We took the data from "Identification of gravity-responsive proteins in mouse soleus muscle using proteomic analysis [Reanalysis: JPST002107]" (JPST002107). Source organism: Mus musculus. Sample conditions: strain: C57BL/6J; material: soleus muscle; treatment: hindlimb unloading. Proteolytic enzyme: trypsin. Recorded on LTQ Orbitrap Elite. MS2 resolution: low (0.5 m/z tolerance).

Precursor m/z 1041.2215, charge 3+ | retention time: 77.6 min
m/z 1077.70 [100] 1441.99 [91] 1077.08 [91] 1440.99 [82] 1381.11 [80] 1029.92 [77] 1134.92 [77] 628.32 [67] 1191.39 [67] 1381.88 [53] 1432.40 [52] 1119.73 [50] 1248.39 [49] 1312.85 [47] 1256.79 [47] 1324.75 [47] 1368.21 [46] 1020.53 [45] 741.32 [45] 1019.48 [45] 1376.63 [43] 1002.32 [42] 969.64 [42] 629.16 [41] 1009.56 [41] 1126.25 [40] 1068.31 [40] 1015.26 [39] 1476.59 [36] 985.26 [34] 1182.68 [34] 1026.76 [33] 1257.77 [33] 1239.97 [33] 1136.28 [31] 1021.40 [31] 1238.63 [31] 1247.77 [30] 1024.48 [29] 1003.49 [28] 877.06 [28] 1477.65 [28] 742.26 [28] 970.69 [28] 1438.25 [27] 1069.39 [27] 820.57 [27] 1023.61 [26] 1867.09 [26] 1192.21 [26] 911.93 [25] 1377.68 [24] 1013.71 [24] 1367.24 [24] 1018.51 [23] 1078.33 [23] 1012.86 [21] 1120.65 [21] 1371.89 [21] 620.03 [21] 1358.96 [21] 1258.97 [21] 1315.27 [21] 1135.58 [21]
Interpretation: [Carbamidomethyl]-IAEQELLDASERVQLLHTQNTSLINTK (0.80)
Neutral mass: 3120.643 Da
Ion assignments: {"y9": 1018.51, "y10": 1119.73, "y19 2+": 1077.08, "y20 2+": 1134.92, "y21 2+": 1191.39, "y22 2+": 1247.77, "y24 2+": 1376.63, "y25 2+": 1440.99, "y26 2+": 1476.59, "b5": 628.32, "b8": 969.64, "b14 2+": 820.57, "b15 2+": 877.06, "b17 2+": 1002.32, "b24 2+": 1381.11, "b9-NH3": 1023.61, "b23-H2O 2+": 1315.27, "b24-H2O 2+": 1371.89, "y11 or b11": 1256.79, "b8 isotope": 970.69, "y10 isotope": 1120.65}